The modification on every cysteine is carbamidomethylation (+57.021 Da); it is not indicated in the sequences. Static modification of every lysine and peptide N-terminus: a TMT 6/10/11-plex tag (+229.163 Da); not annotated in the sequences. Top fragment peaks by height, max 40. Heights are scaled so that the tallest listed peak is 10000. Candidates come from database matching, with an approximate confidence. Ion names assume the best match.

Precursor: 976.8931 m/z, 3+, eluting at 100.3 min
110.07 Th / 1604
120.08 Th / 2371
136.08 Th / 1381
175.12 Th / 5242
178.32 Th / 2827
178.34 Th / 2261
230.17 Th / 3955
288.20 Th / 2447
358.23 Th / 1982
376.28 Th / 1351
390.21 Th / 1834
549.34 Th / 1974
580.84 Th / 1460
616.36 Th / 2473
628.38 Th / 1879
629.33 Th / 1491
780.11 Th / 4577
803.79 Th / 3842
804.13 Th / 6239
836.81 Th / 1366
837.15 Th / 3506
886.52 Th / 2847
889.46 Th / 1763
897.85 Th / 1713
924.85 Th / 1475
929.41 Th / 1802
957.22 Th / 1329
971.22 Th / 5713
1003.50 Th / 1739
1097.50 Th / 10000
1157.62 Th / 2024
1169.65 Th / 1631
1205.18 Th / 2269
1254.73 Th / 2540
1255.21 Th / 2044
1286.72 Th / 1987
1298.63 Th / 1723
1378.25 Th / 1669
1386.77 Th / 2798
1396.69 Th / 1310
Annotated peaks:
y1	175.12
y6	628.38
y10++	549.34
y14++	886.52
b1	358.23
b8	1157.62
p-NH3+++	971.22
intact tag	230.17
Best hit: QLEELLSDMKADVTRLPATIAR (low, 60%)
Precursor neutral mass: 2927.657 Da

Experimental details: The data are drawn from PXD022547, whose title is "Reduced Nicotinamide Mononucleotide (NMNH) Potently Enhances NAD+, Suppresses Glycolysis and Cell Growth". The sample was prepared from Homo sapiens. Experimental condition: material: cultured cells. The proteins had been digested by trypsin. The fragmentation method was HCD, and the measurements were made on Orbitrap Fusion Lumos.